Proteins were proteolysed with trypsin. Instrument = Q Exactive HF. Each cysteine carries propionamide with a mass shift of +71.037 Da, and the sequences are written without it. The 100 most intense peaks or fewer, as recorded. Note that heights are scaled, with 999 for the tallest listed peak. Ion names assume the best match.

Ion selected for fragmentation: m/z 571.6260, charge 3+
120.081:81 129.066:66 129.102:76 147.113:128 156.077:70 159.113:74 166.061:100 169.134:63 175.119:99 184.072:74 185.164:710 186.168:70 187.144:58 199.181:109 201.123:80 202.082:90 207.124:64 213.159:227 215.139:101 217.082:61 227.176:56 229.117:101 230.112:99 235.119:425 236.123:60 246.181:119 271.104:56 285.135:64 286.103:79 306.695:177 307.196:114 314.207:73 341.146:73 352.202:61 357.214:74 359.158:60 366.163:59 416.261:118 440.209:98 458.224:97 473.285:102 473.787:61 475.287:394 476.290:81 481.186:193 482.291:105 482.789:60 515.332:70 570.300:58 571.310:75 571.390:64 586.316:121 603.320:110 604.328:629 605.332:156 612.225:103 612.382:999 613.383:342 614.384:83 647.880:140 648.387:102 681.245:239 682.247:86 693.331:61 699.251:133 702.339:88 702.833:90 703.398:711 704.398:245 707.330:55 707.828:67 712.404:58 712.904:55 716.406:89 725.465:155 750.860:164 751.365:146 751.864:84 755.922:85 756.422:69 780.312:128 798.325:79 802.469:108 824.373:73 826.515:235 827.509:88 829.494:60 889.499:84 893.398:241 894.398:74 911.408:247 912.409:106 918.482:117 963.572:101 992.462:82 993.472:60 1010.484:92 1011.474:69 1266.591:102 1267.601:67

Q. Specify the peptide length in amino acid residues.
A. 15 residues.

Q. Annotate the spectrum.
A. 129.102 [y1-H2O], 147.113 [y1], 185.164 [a2], 186.168 [a2 13C], 213.159 [b2], 246.181 [y2], 341.146 [int(ETQ-H2O)], 352.202 [y6^2], 357.214 [y3-NH3], 359.158 [int(ETQ)], 458.224 [int(VETQ)], 475.287 [y4], 476.290 [y4 13C], 481.186 [int(PHMD)], 586.316 [y5-H2O], 604.328 [y5], 605.332 [y5 13C], 612.225 [int(PHMDM)], 693.331 [b6], 702.339 [y12^2], 703.398 [y6], 704.398 [y6 13C], 750.860 [y13^2], 751.365 [y13^2 13C], 751.864 [y13^2 13C2], 802.469 [y7], 824.373 [b7], 889.499 [y8], 893.398 [b8-H2O], 894.398 [b8-H2O 13C], 911.408 [b8], 912.409 [b8 13C], 992.462 [b9-H2O], 993.472 [b9-H2O 13C], 1010.484 [b9], 1266.591 [y11], 1267.601 [y11 13C]

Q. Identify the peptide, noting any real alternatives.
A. LVPHMDMSVVETQVK (prob. 99%)
Another precursor seems to contribute: GGSSEIAFHTIPVIQR, 3+, precursor 571.31. Ions: 175.119 [y1], 202.082 [b3], 416.261 [y3], 515.332 [y4], 612.382 [y5], 725.465 [y6], 826.515 [y7], 963.572 [y8]